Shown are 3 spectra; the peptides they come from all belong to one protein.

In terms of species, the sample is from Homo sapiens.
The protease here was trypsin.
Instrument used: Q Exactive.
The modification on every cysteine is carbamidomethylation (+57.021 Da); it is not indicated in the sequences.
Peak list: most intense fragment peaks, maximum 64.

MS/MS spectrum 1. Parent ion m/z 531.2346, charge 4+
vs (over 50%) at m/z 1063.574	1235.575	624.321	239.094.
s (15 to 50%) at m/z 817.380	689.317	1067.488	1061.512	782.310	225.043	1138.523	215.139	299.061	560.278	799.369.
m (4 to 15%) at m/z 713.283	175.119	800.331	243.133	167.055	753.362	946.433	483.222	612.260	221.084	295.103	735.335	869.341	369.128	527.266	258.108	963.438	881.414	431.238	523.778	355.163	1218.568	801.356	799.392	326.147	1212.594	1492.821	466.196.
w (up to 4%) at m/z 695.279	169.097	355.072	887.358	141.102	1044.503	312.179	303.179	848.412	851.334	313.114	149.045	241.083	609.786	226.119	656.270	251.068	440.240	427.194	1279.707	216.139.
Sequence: STHTDGGGSSPAGEQEPSQHR, probability 0.99
Fragment ions:
m/z 175.119: y1
m/z 226.119: int. PAG
m/z 258.108: int. AGE
m/z 312.179: y2
m/z 326.147: b3
m/z 355.163: int. QEP
m/z 427.194: b4
m/z 440.240: y3
m/z 483.222: int. PAGEQ
m/z 527.266: y4
m/z 609.786: y11-NH3 2+
m/z 612.260: b14-H2O 2+
m/z 624.321: y5
m/z 656.270: b7
m/z 695.279: b8-H2O
m/z 713.283: b8
m/z 753.362: y6
m/z 782.310: b9-H2O
m/z 800.331: b9
m/z 869.341: b10-H2O
m/z 881.414: y7
m/z 887.358: b10
m/z 1067.488: y9
m/z 1138.523: y10
m/z 1218.568: y11-NH3
m/z 1235.575: y11

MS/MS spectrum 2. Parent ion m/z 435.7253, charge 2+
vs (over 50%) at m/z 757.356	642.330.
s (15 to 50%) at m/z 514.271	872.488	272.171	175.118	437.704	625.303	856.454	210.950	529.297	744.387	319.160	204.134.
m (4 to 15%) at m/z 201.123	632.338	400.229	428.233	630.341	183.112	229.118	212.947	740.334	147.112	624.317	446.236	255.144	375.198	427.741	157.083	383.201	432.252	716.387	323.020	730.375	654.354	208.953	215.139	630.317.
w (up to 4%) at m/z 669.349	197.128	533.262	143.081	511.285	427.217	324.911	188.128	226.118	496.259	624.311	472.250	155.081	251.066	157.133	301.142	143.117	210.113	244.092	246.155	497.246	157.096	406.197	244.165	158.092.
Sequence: LDQNQPR, probability 0.99
Fragment ions:
m/z 158.092: y1-NH3
m/z 175.118: y1
m/z 201.123: a2
m/z 226.118: int. QP
m/z 229.118: b2
m/z 244.092: int. DQ
m/z 255.144: y2-NH3
m/z 272.171: y2
m/z 383.201: y3-NH3
m/z 400.229: y3
m/z 496.259: y4-H2O
m/z 497.246: y4-NH3
m/z 514.271: y4
m/z 625.303: y5-NH3
m/z 642.330: y5
m/z 740.334: y6-NH3
m/z 757.356: y6

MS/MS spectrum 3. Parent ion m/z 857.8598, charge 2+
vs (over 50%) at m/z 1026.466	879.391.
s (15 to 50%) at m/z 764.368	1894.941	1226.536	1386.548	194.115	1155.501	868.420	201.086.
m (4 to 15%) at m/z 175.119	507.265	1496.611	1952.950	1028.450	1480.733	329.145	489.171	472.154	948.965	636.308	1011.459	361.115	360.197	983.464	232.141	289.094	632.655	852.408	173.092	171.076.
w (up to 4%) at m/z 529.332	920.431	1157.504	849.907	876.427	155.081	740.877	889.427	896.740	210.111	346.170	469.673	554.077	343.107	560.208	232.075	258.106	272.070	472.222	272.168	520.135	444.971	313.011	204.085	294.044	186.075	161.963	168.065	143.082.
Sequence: AEQCAEFDGAEFQGR, probability 0.99
Fragment ions:
m/z 173.092: a2
m/z 175.119: y1
m/z 201.086: b2
m/z 232.075: int. CA
m/z 232.141: y2
m/z 258.106: int. EQ
m/z 289.094: int. QC
m/z 329.145: b3
m/z 343.107: int. CAE-H2O
m/z 360.197: y3
m/z 361.115: int. CAE
m/z 472.154: b4-NH3
m/z 489.171: b4
m/z 507.265: y4
m/z 560.208: b5
m/z 636.308: y5
m/z 764.368: y7
m/z 879.391: y8
m/z 1026.466: y9
m/z 1155.501: y10
m/z 1226.536: y11
m/z 1386.548: y12
m/z 1496.611: y13-H2O

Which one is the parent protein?
Papilin (PAPLN, O95428).

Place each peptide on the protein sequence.
AEQCAEFDGAEFQGR (88-102), STHTDGGGSSPAGEQEPSQHR (822-842), LDQNQPR (1045-1051).

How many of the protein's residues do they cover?
The coverage comes to 43 of 1278 residues, or 3%.